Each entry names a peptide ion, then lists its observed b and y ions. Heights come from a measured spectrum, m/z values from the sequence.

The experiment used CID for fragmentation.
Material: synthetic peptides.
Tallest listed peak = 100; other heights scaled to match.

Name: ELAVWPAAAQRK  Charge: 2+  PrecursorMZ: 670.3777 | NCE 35
243.134 4 b_2
303.214 1 y_2
314.171 10 b_3
322.696 1 y_6++
371.222 4 y_7++
413.239 9 b_4
431.272 2 y_3
464.262 14 y_8++
502.310 6 y_4
513.796 10 y_9++
549.314 14 y_10++
573.347 5 y_5
597.325 1 b_11++
599.319 13 b_5
605.856 4 y_11++
644.384 5 y_6
696.372 1 b_6
741.437 100 y_7
767.409 1 b_7
838.446 1 b_8
909.483 2 b_9
927.516 47 y_8
1026.584 5 y_9
1037.542 1 b_10
1097.621 3 y_10
1193.643 1 b_11
1210.705 1 y_11

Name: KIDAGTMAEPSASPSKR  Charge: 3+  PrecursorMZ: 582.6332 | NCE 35
175.119 1 y_1
195.627 1 y_3++
242.186 2 b_2
243.140 1 b_5++
244.153 2 y_4++
287.669 1 y_5++
293.663 1 b_6++
303.214 1 y_2
323.188 1 y_6++
357.213 4 b_3
359.184 1 b_7++
366.704 2 y_7++
390.246 1 y_3
394.702 2 b_8++
415.230 100 y_8++
428.250 2 b_4
459.223 2 b_9++
479.751 3 y_9++
485.272 1 b_5
487.299 15 y_4
507.750 1 b_10++
515.270 3 y_10++
551.266 2 b_11++
574.331 15 y_5
586.320 2 b_6
630.300 1 b_13++
631.314 2 y_12++
645.368 12 y_6
659.825 8 y_13++
678.827 1 b_14++
695.343 21 y_14++
717.360 13 b_7
722.343 1 b_15++
732.400 12 y_7
752.857 62 y_15++
786.390 1 b_16++
788.397 16 b_8
809.399 64 y_16++
829.453 55 y_8
917.440 44 b_9
958.495 3 y_9
1014.492 1 b_10
1029.532 2 y_10
1101.525 1 b_11
1160.573 1 y_11
1172.562 1 b_12
1259.594 1 b_13
1261.620 1 y_12
1443.678 1 b_15

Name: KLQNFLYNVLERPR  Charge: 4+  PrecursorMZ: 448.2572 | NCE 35
143.429 1 y_3+++
175.119 1 y_1
186.443 1 y_4+++
214.640 1 y_3++
224.138 1 y_5+++
242.186 1 b_2
242.648 1 b_4++
257.161 1 y_6+++
272.172 1 y_2
279.161 1 y_4++
295.175 1 y_7+++
316.182 16 b_5++
335.703 2 y_5++
370.245 2 b_3
372.724 30 b_6++
385.238 1 y_6++
387.224 6 y_9+++
428.273 1 y_3
442.259 15 y_7++
454.255 1 b_7++
474.261 1 y_11+++
484.288 11 b_4
506.952 1 b_12+++
511.277 1 b_8++
523.791 100 y_8++
539.303 1 b_13+++
554.642 1 y_13+++
557.315 1 y_4
560.811 1 b_9++
580.333 56 y_9++
617.353 1 b_10++
631.356 30 b_5
653.867 1 y_10++
670.399 1 y_5
744.440 3 b_6
883.511 1 y_7
907.504 1 b_7
1021.547 1 b_8

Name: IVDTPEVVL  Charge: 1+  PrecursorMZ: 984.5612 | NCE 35
328.187 1 b_3
330.239 1 y_3
429.234 3 b_4
526.287 4 b_5
556.334 33 y_5
655.330 11 b_6
657.382 4 y_6
754.398 71 b_7
772.409 2 y_7
853.467 100 b_8
871.477 1 y_8

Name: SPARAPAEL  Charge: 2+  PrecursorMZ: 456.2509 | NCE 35
132.102 2 y_1
185.092 2 b_2
206.619 1 b_4++
242.137 1 b_5++
256.129 1 b_3
261.145 3 y_2
290.664 1 b_6++
326.182 5 b_7++
332.182 1 y_3
364.208 1 y_7++
390.704 100 b_8++
412.230 14 b_4
412.735 14 y_8++
429.234 10 y_4
483.267 13 b_5
500.271 5 y_5
580.320 1 b_6
651.357 18 b_7
656.373 3 y_6
727.410 7 y_7
780.400 29 b_8
824.462 1 y_8

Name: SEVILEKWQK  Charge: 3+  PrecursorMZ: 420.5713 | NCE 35
138.089 1 y_2++
147.113 1 y_1
217.082 12 b_2
231.129 1 y_3++
275.171 1 y_2
295.176 1 y_4++
316.150 2 b_3
359.698 1 y_5++
416.240 1 y_6++
429.234 1 b_4
461.251 1 y_3
472.782 8 y_7++
522.316 100 y_8++
542.318 1 b_5
557.301 1 b_9++
586.837 5 y_9++
589.346 1 y_4
671.361 1 b_6
718.388 1 y_5
799.456 1 b_7
831.472 1 y_6
944.556 1 y_7